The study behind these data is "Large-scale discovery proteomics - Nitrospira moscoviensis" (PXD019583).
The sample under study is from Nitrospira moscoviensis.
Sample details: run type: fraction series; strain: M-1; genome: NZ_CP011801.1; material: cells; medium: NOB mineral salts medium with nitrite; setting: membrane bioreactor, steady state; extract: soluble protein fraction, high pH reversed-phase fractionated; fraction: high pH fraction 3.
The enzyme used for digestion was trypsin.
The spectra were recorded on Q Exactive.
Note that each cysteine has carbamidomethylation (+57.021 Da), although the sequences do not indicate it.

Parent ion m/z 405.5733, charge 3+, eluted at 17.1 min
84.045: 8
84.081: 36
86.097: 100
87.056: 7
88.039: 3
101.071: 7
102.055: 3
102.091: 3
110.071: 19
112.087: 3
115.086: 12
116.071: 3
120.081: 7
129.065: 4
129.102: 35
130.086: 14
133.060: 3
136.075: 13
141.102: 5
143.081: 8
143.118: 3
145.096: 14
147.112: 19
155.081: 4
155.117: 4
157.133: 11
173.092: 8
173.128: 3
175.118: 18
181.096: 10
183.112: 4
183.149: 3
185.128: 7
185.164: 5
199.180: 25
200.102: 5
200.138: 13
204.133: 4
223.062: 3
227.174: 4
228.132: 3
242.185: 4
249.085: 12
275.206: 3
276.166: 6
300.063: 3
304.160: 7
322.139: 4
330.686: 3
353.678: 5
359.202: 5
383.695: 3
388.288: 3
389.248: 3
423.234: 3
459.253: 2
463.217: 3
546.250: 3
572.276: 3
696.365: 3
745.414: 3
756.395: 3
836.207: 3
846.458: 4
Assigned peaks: [(147.112, "y1 +K"), (275.206, "y2 +K"), (388.288, "y3 +L"), (745.414, "y6 +NQD"), (846.458, "y7 +T"), (459.253, "y8^2 +A"), (227.174, "b2 +LI"), (129.102, "y1-18"), (130.086, "y1-17"), (199.180, "a2"), (84.045, "imm Q-17"), (84.081, "imm K-17"), (86.097, "imm L/I"), (87.056, "imm N"), (88.039, "imm D"), (101.071, "imm Q")]
First choice: LIAATNQDLKK
Estimated confidence: confident, 99%
Modifications: none; Monoisotopic mass: 1213.7030 Da; Intensity explained: 50%; Bond coverage: 7 of 10; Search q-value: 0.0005; Species: Nitrospira moscoviensis; Observed mass: 1213.698 Da